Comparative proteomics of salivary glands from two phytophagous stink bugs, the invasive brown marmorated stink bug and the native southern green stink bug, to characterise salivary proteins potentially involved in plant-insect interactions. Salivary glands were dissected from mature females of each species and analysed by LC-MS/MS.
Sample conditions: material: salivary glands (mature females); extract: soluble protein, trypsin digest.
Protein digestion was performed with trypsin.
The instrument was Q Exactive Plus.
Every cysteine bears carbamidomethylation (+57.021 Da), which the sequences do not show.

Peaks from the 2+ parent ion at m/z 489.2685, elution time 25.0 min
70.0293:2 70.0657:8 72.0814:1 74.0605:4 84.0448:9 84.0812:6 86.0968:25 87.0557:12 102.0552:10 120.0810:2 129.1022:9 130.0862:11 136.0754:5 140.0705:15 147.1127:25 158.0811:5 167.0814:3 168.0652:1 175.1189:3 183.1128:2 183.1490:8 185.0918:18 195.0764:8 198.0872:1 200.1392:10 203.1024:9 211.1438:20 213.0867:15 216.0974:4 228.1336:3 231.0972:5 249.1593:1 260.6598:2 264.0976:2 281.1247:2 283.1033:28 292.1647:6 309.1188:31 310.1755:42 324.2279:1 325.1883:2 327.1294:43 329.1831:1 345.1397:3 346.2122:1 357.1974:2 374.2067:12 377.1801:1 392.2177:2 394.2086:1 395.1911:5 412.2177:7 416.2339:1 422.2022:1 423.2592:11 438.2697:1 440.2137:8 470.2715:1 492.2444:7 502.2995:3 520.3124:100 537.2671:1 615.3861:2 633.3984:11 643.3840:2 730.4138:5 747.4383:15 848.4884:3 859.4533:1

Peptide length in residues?
A total of 8 residues.

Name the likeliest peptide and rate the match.
1) ETNLPLYK, probability 99%

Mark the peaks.
imm(P) = 70.0657; imm(T) = 74.0605; imm(E-H2O) = 84.0448; imm(K-NH3) = 84.0812; imm(L/I) = 86.0968; imm(N) = 87.0557; a1 = 102.0552; y1-H2O = 129.1022; y1-NH3 = 130.0862; imm(Y) = 136.0754; y1 = 147.1127; internal LP-CO = 183.1490; internal TN-H2O = 198.0872; internal NL-CO = 200.1392; a2 = 203.1024; internal LP = 211.1438; b2-H2O = 213.0867; internal TN = 216.0974; internal NL = 228.1336; b2 = 231.0972; y4++ = 260.6598; y2-H2O = 292.1647; y2 = 310.1755; internal LPL = 324.2279; internal NLP = 325.1883; b3-H2O = 327.1294; internal TNL = 329.1831; b3 = 345.1397; internal PLY = 374.2067; y7-NH3++ = 416.2339; y3 = 423.2592; internal NLPL = 438.2697; b4-H2O = 440.2137; y4-H2O = 502.2995; y4 = 520.3124; b5-H2O = 537.2671; y5 = 633.3984; y6-NH3 = 730.4138; y6 = 747.4383; y7 = 848.4884